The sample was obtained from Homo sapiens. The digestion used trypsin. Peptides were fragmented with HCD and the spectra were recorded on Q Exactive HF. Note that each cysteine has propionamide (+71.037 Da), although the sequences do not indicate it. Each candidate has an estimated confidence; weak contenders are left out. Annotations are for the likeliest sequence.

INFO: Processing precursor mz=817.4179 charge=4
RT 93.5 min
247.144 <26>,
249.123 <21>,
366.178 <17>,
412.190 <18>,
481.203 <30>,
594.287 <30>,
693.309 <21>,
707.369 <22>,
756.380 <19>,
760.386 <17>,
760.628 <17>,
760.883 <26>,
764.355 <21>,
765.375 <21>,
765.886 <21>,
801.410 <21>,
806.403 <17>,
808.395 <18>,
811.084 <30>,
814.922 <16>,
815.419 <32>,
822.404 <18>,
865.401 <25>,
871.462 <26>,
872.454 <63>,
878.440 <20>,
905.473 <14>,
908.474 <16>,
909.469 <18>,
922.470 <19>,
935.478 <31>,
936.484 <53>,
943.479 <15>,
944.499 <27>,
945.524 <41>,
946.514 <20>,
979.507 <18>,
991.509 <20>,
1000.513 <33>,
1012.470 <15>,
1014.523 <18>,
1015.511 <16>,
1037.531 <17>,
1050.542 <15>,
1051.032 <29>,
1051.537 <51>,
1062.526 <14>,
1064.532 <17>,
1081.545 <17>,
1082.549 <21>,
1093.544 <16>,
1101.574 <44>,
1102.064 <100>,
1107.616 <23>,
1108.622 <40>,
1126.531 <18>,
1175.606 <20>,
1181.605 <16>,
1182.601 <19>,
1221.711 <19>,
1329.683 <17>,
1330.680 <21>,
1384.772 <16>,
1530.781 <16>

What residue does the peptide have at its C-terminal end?
Arginine (R).

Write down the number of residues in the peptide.
Residue count: 28.

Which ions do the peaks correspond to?
693.309 = y5, 764.355 = y6, 865.401 = y7, 1012.470 = y8, 1126.531 = y9, 1102.064 = y19^2+, 760.386 = y26^4+, 366.178 = b3, 481.203 = b4, 594.287 = b5, 707.369 = b6, 822.404 = b7, 935.478 = b8, 1064.532 = b9, 922.470 = b16^2+, 1014.523 = b18^2+, 801.410 = b21^3+, 1175.606 = y10-CH4SO, 943.479 = y16-NH3^2+, 1093.544 = y19-NH3^2+

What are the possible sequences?
1. LDHDIIDLEQTATHLQLALNFTAHM[Oxidation]AYR (confident)